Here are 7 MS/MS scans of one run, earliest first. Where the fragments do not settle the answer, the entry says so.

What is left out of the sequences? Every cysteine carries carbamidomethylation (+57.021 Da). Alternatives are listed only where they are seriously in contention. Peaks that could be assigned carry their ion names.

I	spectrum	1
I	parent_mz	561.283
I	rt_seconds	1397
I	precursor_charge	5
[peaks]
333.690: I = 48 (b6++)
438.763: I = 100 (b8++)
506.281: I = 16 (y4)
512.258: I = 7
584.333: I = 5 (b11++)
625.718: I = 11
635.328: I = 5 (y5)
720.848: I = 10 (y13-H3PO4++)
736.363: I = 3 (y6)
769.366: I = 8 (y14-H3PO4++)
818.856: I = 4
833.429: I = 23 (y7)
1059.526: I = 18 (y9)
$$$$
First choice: RRPGAQPLPPPPPSQS[+79.9663]PEPTEPHPR (leaning, 70%) / RRPGAQPLPPPPPS[+79.9663]QSPEPTEPHPR (doubtful, 20%)
Localization is not certain.
Taxon: Homo sapiens; Observed mass: 2801.379 Da

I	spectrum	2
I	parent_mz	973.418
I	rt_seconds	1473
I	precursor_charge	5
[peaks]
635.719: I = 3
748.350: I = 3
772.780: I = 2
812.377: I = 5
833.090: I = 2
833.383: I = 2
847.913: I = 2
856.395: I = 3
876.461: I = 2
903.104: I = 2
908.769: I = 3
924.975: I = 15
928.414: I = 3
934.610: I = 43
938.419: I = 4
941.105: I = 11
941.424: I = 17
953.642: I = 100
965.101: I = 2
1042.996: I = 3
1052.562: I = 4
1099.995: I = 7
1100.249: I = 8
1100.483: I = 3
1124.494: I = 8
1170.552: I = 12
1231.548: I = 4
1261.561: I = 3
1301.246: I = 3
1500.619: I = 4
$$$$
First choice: unassigned
Observed mass: 4862.054 Da

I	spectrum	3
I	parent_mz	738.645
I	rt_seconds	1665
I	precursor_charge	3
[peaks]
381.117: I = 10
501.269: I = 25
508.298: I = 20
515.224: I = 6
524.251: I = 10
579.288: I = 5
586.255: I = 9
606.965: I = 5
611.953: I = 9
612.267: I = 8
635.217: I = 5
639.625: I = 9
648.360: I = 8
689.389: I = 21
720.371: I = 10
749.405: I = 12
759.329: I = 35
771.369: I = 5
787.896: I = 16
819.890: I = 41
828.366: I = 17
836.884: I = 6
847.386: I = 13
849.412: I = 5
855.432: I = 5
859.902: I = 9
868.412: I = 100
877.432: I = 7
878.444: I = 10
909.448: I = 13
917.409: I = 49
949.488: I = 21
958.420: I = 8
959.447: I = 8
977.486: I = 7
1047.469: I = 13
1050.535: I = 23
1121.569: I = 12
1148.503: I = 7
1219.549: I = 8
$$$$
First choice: no confident match
Observed mass: 2212.913 Da

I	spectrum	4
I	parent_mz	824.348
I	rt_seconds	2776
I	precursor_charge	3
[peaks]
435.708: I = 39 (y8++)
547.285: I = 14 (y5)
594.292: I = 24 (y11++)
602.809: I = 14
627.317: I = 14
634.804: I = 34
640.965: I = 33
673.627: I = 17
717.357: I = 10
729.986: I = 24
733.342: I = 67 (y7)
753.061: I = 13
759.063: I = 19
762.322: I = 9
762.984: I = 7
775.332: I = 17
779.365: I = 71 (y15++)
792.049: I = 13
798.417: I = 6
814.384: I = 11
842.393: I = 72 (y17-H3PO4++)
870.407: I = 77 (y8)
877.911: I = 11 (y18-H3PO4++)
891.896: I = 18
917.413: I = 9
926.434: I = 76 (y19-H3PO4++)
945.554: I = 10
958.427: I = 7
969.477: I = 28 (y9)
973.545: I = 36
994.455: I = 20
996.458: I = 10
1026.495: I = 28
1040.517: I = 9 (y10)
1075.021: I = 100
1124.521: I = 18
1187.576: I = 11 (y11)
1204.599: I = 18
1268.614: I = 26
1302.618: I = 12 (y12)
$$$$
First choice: VSPAS[+79.9663]PAGS[+79.9663]PSADFAVHGESLGDR (tentative, 50%) / VS[+79.9663]PASPAGS[+79.9663]PSADFAVHGESLGDR (tentative, 40%)
Localization is not certain.
Taxon: Homo sapiens; Observed mass: 2470.022 Da

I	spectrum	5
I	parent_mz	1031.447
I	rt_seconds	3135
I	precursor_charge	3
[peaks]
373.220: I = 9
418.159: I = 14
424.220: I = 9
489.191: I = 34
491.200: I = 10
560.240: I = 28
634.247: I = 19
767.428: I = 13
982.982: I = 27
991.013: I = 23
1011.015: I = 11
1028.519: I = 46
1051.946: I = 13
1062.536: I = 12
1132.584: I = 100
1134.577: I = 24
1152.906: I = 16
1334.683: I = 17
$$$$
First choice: unassigned
Observed mass: 3091.319 Da

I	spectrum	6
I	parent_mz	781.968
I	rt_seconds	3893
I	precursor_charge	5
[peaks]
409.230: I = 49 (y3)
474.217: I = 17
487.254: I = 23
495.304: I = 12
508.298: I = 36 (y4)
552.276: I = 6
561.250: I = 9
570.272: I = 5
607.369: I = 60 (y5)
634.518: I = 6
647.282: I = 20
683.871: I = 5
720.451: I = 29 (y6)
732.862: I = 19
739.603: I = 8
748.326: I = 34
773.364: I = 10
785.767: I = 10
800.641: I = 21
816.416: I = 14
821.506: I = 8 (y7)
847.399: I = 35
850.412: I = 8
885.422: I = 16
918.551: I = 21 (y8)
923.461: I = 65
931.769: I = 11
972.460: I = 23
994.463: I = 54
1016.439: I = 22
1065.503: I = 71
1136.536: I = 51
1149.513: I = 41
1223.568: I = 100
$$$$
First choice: GLQLT[+79.9663]PGIGGMQQHFFDDEDRTVPST[+79.9663]PTLVVPHR (doubtful, 25%) / GLQLT[+79.9663]PGIGGMQQHFFDDEDRTVPS[+79.9663]TPTLVVPHR (doubtful, 10%) / GLQLT[+79.9663]PGIGGMQQHFFDDEDRT[+79.9663]VPSTPTLVVPHR (doubtful, 10%) / GLQLTPGIGGMQQHFFDDEDRT[+79.9663]VPST[+79.9663]PTLVVPHR (doubtful, 5%)
Localization is not certain.
Observed mass: 3904.804 Da

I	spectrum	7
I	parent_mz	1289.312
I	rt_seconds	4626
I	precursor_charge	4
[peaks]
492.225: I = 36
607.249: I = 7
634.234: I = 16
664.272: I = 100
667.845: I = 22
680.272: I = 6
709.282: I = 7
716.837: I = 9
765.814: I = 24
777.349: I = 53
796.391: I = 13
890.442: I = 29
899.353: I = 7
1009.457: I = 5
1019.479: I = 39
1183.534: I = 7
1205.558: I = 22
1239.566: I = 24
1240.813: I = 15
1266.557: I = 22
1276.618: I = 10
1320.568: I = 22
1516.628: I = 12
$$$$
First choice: none found
Observed mass: 5153.219 Da

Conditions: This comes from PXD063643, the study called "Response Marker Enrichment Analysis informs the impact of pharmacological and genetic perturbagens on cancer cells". The biological material was derived from Homo sapiens. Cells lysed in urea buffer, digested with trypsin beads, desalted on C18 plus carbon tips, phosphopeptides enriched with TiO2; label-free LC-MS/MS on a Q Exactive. Experimental condition: strain: HL-60; material: acute myeloid leukaemia cell line cells; health: acute myeloid leukaemia; treatment: cytarabine; dose: 2 µM; time: 2 h; extract: phosphopeptide enrichment (TiO2). Digestion was done with trypsin. Spectrometer: Q Exactive.